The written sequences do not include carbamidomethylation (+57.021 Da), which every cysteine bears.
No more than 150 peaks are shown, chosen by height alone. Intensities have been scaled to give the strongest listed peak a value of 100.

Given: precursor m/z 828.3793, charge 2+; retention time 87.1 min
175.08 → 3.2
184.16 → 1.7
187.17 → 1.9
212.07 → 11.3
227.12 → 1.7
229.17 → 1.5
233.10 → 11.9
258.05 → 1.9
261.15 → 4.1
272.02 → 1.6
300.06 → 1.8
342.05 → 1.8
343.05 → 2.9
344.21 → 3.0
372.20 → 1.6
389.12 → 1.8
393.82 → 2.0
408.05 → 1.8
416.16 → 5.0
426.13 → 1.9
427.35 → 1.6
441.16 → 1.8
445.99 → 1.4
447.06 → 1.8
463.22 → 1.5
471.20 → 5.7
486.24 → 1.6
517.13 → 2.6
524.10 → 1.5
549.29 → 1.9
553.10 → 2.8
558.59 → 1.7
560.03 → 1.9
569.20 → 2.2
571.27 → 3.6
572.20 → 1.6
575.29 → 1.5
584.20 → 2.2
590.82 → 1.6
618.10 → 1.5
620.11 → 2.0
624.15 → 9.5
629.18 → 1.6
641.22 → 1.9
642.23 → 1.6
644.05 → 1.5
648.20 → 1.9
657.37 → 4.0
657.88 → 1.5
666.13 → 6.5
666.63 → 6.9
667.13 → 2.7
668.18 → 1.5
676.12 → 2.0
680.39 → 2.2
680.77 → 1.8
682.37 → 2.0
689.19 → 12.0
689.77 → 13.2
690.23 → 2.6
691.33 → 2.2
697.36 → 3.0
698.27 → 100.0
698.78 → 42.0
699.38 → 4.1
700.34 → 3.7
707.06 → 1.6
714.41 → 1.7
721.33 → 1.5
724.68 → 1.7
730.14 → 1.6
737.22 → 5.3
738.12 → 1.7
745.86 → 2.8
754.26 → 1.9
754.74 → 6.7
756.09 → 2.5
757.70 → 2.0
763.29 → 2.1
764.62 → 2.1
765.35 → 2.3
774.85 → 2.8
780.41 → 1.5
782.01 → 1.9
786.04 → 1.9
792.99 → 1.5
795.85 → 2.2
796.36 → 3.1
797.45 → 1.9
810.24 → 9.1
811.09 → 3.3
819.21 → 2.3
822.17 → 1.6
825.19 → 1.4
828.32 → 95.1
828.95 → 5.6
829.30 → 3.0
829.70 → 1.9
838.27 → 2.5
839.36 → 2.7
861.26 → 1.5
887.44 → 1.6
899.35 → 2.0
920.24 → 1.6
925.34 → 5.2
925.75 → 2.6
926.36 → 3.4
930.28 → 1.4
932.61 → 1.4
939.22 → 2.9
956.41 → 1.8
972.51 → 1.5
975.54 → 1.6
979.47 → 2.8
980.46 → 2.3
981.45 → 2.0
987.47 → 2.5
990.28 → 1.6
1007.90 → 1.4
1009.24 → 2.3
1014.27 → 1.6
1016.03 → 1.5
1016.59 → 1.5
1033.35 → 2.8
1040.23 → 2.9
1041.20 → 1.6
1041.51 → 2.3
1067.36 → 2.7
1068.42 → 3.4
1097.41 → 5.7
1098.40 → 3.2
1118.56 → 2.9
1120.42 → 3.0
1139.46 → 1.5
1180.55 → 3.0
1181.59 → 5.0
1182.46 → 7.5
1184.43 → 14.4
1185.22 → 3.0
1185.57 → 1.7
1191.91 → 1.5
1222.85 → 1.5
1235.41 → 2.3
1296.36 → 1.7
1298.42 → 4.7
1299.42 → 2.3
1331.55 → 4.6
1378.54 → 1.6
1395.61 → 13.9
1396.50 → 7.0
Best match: FLPNSGDSTLAM[Oxidation]CAR (confidence 99%)
Chemical formula: C68H110N20O24S2 | Mass error: -0.2 ppm | Matched intensity: 32% | Bond coverage: 11 of 14 | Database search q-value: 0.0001 | From protein: DDB1- and CUL4-associated factor 8 (Dcaf8, Q8N7N5) | Position in protein: 238-252 | Species: Mus musculus | Neutral mass: 1654.744 Da | Order not shown by the fragments: G6-D7, M12-A14
Annotated peaks: [(175.08, "y1"), (233.10, "a2"), (261.15, "b2"), (553.10, "y4"), (624.15, "y5"), (689.19, "y13-H2O^2"), (698.27, "y13^2"), (737.22, "y6"), (738.12, "y6 isotope"), (754.74, "y14^2"), (838.27, "y7"), (925.34, "y8"), (1097.41, "y10"), (1098.40, "y10 isotope"), (1184.43, "y11"), (1298.42, "y12"), (1299.42, "y12 isotope"), (1395.61, "y13"), (1396.50, "y13 isotope")]

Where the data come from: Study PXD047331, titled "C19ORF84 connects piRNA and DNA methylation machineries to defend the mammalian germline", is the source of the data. Sampled organism(s): Mus musculus. Proteins were cut into peptides with trypsin. Tandem mass spectra were obtained on Orbitrap Fusion Lumos by means of HCD fragmentation. Fragment tolerance: 0.5 m/z.